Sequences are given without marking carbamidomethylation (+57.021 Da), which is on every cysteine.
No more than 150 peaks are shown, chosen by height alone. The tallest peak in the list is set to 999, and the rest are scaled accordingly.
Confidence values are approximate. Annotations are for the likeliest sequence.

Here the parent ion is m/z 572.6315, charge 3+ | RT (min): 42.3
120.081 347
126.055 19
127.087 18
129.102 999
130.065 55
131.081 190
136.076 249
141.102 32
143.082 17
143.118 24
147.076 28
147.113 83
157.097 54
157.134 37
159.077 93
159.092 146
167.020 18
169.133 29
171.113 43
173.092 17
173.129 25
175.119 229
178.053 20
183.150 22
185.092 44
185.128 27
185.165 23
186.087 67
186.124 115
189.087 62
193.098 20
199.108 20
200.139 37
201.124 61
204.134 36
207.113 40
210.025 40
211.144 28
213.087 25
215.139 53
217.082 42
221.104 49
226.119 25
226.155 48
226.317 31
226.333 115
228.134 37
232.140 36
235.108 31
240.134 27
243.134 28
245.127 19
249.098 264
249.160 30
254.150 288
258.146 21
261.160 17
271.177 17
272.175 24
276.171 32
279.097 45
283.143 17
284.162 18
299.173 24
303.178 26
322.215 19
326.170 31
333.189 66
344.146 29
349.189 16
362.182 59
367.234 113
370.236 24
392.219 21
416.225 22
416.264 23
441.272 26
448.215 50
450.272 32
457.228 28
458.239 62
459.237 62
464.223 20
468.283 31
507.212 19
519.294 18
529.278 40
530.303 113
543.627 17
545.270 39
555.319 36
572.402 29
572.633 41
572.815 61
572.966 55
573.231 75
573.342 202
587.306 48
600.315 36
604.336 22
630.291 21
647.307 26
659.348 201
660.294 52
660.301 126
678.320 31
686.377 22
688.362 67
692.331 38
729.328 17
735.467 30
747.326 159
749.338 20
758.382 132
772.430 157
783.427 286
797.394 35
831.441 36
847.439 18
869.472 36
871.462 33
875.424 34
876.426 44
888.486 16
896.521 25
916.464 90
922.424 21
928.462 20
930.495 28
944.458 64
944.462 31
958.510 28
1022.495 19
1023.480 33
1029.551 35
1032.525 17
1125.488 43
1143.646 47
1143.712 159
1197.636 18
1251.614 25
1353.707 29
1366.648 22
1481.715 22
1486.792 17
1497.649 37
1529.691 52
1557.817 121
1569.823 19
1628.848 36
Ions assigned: 175.12 = y1 +R, 303.18 = y2 +Q, 416.26 = y3 +L, 530.30 = y4 +N, 659.35 = y5 +E, 772.43 = y6 +I, 958.51 = y7 +W, 1486.79 = y11, 1557.82 = y12 +A, 1628.85 = y13 +A, 159.08 = b2 +SA, 630.29 = b6, 758.38 = b7 +K, 944.46 = b8 +W, 529.28 = b9^2+ +I, 464.22 = b8-NH3^2+, 131.08 = a2, 916.46 = a8, 572.63 = precursor^3+, 159.09 = imm(W), 572.97 = precursor^3+ isotope
Proposed peptide: SAAERDKWIENLQR
Confidence: very high, 99%
Not ruled out: none in contention
Modifications: none
Theoretical neutral mass: 1714.8751 Da
Intensity explained: 20%
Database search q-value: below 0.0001
Observed mass: 1714.873 Da
Order not fixed by the main ion series: E4-D6

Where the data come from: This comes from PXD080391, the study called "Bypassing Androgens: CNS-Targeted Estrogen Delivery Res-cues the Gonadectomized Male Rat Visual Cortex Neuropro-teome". The biological source of the sample is Rattus norvegicus. Visual cortex homogenized in 8 M urea, reduced, alkylated, trypsin digested, C18 cleanup; nanoLC on PepMap Neo C18 with Orbitrap Exploris 480, positive mode, DDA (90 min gradient) and DIA (60 min, variable 8 m/z windows). Recorded for this sample: strain: Brown Norway; material: visual cortex. Proteolytic enzyme: trypsin. The peptides were measured on Orbitrap Exploris 480.